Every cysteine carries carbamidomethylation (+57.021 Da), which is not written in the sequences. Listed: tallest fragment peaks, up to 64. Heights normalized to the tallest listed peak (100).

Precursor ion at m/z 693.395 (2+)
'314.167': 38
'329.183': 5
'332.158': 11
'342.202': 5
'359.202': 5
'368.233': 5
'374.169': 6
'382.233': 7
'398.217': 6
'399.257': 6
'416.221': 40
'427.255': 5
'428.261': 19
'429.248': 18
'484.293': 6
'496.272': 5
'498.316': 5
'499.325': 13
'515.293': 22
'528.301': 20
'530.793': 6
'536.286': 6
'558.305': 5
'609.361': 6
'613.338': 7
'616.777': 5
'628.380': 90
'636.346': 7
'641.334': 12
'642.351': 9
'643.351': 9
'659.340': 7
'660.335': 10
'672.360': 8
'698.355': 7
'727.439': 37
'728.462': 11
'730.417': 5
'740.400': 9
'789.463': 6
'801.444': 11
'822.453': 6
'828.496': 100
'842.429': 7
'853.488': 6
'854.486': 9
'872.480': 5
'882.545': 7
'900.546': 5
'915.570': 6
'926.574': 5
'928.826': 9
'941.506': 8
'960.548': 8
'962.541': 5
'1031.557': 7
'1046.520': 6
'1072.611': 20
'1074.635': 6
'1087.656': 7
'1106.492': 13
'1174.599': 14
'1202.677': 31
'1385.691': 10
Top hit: ALELMTVLVGSPR 99%
PTMs: none | Chemical formula: C61H108N16O18S | Theoretical neutral mass: 1384.7748 Da | Cleavages seen: 8 of 12 | From protein: Galactokinase (GALK1, P51570) | Position in protein: 56-68 | Organism: Homo sapiens | Termini: one end was not made by the enzyme | Order not fixed by the main ion series: A1-E3, S11-R13
What each peak is: 359.202 (y3 +SPR); 416.221 (y4 +G); 515.293 (y5 +V); 628.380 (y6 +L); 727.439 (y7 +V); 828.496 (y8 +T); 1072.611 (y10 +LM); 314.167 (b3 +ALE); 427.255 (b4 +L); 558.305 (b5 +M); 659.340 (b6 +T); 398.217 (y4-H2O); 941.506 (y9-H2O); 528.301 (y10-NH3++); 641.334 (b6-H2O); 740.400 (b7-H2O); 853.488 (b8-H2O); 399.257 (a4)

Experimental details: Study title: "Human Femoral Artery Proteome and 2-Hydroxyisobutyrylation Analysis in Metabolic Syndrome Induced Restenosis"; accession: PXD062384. The material is from Homo sapiens. The study examines how metabolic syndrome relates to restenosis after stenting in peripheral arterial disease, profiling the proteome and lysine 2-hydroxyisobutyrylation (Khib) in human femoral artery tissue. Whole-proteome and Khib-modified peptide analyses were performed on restenotic vessels from patients with and without metabolic syndrome. The peptides result from digestion with trypsin. Instrument = timsTOF Pro. Fragments with a clear isotope pattern were recalculated as singly charged ions.